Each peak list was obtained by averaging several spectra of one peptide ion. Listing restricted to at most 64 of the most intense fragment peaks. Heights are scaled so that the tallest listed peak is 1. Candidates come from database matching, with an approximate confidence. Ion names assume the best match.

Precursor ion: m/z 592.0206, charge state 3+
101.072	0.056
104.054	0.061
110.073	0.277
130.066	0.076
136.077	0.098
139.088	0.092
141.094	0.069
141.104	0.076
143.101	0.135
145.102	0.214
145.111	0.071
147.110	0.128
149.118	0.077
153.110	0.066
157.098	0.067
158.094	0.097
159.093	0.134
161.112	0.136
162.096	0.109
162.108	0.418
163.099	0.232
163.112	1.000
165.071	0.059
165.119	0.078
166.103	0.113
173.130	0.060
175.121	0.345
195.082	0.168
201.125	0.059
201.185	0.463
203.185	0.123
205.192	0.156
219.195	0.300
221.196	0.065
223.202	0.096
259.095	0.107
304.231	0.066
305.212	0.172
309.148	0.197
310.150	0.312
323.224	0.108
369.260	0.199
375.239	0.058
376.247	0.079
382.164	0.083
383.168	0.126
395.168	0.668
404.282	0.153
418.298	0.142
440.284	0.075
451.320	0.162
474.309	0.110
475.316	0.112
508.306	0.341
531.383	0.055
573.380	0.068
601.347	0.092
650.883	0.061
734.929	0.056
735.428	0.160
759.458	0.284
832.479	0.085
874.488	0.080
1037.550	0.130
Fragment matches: 175.121 is y1, 375.239 is y3, 474.309 is y4, 573.380 is y5, 759.458 is y6, 874.488 is y7, 1037.550 is y8, 369.260 is b1 2+, 508.306 is b3 2+, 601.347 is b4 2+, 650.883 is b5 2+, 158.094 is y1-NH3, 734.929 is b7-H2O 2+, 735.428 is b7-NH3 2+, 136.077 is imm(Y), 159.093 is imm(W), 305.212 is cleaved tag
Candidate sequences: {"(+304.21)-K(+304.21)YDWVVSLR": "99%"}
PTMs: an iTRAQ 8-plex tag on the N-terminus and an iTRAQ 8-plex tag on K1
Chemical formula: C69[13C]14H132N20[15N]2O20
Calculated mass: 1773.0399 Da
Intensity explained: 25%
Bonds covered: 7 of 8
Protein: GMP synthase [glutamine-hydrolyzing] (guaA, P04079)
Protein's organism: Escherichia coli

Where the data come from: Organism: Escherichia coli. Spectra were acquired by HCD fragmentation.